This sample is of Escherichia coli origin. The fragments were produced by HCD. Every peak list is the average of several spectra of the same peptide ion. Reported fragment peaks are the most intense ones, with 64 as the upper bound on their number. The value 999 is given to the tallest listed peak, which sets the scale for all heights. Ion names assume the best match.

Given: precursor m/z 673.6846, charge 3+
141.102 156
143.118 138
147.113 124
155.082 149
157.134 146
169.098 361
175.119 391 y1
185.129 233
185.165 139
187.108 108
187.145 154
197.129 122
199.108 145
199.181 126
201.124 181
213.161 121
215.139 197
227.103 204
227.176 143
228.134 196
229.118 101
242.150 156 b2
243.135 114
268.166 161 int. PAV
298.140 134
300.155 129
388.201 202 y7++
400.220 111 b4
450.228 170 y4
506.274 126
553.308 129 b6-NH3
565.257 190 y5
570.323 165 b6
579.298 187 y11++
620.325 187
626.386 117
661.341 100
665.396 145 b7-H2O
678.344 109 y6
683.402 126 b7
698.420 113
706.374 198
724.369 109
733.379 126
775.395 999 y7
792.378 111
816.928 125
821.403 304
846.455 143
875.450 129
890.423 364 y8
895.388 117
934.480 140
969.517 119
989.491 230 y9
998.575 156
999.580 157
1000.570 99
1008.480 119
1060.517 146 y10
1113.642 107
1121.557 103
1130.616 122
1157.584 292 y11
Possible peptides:
- QIASLGIY[Oxidation]PAVDPLDSTSR [0.99]
Theoretical neutral mass: 2018.0320 Da
Matched intensity: 39%
Backbone bonds with an ion: 13 of 18
Taxon: Escherichia coli